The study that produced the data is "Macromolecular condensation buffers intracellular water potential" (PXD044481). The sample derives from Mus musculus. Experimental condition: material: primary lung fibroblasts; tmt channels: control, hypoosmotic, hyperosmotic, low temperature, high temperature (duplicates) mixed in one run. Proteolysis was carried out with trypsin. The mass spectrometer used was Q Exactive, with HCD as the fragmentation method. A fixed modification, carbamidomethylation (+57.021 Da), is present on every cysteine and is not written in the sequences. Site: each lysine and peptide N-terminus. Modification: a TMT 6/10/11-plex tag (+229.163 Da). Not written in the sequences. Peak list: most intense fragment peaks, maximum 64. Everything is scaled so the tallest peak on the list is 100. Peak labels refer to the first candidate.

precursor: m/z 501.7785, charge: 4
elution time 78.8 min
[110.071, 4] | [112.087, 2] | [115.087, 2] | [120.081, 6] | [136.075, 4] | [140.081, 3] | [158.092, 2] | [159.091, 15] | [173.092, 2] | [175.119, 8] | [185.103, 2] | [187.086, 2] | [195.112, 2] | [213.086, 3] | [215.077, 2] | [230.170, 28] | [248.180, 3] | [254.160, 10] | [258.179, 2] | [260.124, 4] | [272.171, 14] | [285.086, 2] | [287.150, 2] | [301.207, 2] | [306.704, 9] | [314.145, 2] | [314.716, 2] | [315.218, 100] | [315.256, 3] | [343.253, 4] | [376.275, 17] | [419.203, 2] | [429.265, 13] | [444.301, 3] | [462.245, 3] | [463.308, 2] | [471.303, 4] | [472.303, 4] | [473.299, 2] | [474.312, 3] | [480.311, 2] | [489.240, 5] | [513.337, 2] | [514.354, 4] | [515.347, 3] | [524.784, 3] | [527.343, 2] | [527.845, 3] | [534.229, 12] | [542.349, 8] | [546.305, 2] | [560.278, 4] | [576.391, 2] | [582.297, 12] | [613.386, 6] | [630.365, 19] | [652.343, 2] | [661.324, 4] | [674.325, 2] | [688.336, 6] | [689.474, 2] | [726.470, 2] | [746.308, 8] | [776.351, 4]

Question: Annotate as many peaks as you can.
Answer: 376.28 (y1); 315.22 (y3^2); 343.25 (b1); 444.30 (b2); 630.37 (b4); 524.78 (b7^2); 582.30 (b8^2); 688.34 (b10^2); 258.18 (y2-NH3^2); 306.70 (y3-NH3^2); 315.26 (a1); 173.09 (int(TA)); 213.09 (int(DP)); 254.16 (int(PR)); 419.20 (int(DFR)); 534.23 (int(DFRD)); 112.09 (Imm-R-NH3); 120.08 (Imm-F); 230.17 (whole tag)

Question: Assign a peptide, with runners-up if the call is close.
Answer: LTADFRDDPDPRK 0.99

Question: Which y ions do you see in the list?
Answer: y1 and y3.

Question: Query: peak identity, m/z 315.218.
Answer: m/z 315.218 is due to y3^2, that is, the last 3 residues (PRK), charge 2+.

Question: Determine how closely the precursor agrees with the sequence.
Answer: A theoretical m/z of 501.7783 puts the error at +0.4 ppm.

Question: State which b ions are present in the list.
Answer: b1, b2, b4, b7, b8 and b10.